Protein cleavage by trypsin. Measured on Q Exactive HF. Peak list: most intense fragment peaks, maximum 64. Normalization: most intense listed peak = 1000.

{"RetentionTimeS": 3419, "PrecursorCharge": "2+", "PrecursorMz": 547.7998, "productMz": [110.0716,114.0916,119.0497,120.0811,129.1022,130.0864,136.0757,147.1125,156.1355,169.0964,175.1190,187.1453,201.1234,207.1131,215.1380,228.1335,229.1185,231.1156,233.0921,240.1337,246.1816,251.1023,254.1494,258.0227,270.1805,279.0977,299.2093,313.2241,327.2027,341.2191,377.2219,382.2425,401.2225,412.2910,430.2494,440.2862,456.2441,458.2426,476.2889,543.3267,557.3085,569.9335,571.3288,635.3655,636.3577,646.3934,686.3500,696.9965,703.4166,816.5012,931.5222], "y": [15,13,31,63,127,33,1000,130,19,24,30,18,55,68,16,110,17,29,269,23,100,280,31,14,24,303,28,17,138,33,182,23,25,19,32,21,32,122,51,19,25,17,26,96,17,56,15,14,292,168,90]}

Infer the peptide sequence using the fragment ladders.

Precursor at m/z 547.7998 and 2+, hence neutral mass 1093.585 Da.

The y series is read from the C-terminus and starts from water plus a proton (19.018):
y1 147.1125: +128.0947 = K
y2 246.1816: +99.0691 = V
y3 377.2219: +131.0403 = M
y4 476.2889: +99.0670 = V
y6 646.3934: +170.1045 = a gap that could be A + V, or G + L/I
y7 703.4166: +57.0232 = G
y8 816.5012: +113.0846 = L/I
y9 931.5222: +115.0210 = D
Subtract the last y ion from the whole peptide (MH+): 163.07 = Y

These singly charged ions give only part of the sequence: YDLG[gap 170.1045]VMVK. I and L are not distinguished.

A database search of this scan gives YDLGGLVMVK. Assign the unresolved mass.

GL accounts for the 170.1045 gap (calc. 170.106).
The whole peptide comes to 1093.584 Da, against 1093.585 measured.

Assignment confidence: 0.99
Fragment matches: {"imm Y": 136.0757, "b2": 279.0977, "y7": 703.4166, "a2": 251.1023, "y3": 377.2219, "y8": 816.5012, "int GGLV": 327.2027, "y1": 147.1125, "y1-H2O": 129.1022, "int LGG": 228.1335, "y2": 246.1816, "y9": 931.5222, "y6": 646.3934, "int DL-CO": 201.1234, "y4": 476.2889, "int LGGL": 341.2191, "y1-NH3": 130.0864, "int VM": 231.1156, "int GLVM": 401.2225, "int GLV": 270.1805, "int DL": 229.1185}